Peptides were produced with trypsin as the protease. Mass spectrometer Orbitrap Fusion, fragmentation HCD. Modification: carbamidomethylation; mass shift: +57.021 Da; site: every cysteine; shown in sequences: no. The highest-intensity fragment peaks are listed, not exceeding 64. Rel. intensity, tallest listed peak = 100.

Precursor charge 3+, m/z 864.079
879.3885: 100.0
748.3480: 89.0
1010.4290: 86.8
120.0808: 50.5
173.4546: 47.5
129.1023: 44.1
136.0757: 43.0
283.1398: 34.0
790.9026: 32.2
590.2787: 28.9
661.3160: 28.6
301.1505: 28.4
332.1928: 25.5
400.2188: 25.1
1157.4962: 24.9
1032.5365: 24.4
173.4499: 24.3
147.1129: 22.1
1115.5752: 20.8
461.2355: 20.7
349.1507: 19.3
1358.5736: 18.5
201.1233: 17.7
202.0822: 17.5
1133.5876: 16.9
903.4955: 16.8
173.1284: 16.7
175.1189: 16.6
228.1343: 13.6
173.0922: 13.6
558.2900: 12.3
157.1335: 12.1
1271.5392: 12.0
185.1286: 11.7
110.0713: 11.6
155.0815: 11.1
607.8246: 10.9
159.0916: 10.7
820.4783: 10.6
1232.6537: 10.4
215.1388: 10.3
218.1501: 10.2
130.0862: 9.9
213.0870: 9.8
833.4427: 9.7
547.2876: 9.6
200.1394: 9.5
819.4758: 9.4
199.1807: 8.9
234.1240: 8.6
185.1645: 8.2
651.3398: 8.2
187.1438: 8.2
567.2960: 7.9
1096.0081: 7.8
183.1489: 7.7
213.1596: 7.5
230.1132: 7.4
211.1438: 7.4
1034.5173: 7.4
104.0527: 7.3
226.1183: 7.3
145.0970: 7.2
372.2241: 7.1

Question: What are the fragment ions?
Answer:
* 147.1129 = y1
* 218.1501 = y2
* 332.1928 = y3
* 461.2355 = y4
* 590.2787 = y5
* 661.3160 = y6
* 748.3480 = y7
* 879.3885 = y8
* 1010.4290 = y9
* 1157.4962 = y10
* 1271.5392 = y11
* 1358.5736 = y12
* 1096.0081 = y19^2+
* 173.0922 = b2
* 301.1505 = b3
* 400.2188 = b4
* 547.2876 = b5
* 903.4955 = b8
* 1032.5365 = b9
* 1133.5876 = b10
* 567.2960 = b10^2+
* 1232.6537 = b11
* 790.9026 = b14^2+
* 129.1023 = y1-H2O
* 130.0862 = y1-NH3
* 200.1394 = y2-H2O
* 201.1233 = y2-NH3
* 155.0815 = b2-H2O
* 283.1398 = b3-H2O
* 1115.5752 = b10-H2O
* 558.2900 = b10-H2O^2+
* 607.8246 = b11-H2O^2+
* 651.3398 = b12-H2O^2+
* 145.0970 = a2
* 372.2241 = a4
* 202.0822 = internal SN
* 228.1343 = internal QV
* 230.1132 = internal TQ
* 349.1507 = internal SNF
* 104.0527 = imm M
* 120.0808 = imm F

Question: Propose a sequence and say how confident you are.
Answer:
- ATQVFDKLETVSNFMMSAEENAK, probability 99%